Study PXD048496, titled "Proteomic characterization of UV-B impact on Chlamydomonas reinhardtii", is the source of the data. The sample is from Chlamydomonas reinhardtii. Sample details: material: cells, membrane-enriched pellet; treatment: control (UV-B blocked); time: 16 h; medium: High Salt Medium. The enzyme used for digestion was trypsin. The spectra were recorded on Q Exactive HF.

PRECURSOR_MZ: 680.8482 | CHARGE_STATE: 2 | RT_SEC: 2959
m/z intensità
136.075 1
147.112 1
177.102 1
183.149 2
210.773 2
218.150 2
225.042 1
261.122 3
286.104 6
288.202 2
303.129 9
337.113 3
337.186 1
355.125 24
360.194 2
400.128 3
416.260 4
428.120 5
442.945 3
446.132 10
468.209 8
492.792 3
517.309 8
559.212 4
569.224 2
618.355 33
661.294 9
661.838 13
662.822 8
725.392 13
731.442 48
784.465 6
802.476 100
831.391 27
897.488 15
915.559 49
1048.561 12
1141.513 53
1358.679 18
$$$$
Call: [Formyl]-EQC[Carbamidomethyl]LALTTQLR (0.85)
Modifications: formylation on the N-terminus and carbamidomethylation on C3 | Formula: C56H97N17O20S | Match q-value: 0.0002 | Residues whose order the peaks leave open: E1-Q2, L10-R11
Fragment ions:
* 288.202 = y2
* 416.260 = y3
* 517.309 = y4
* 618.355 = y5
* 731.442 = y6
* 802.476 = y7
* 915.559 = y8
* 286.104 = b2
* 446.132 = b3
* 559.212 = b4
* 784.465 = y7-18
* 428.120 = b3-18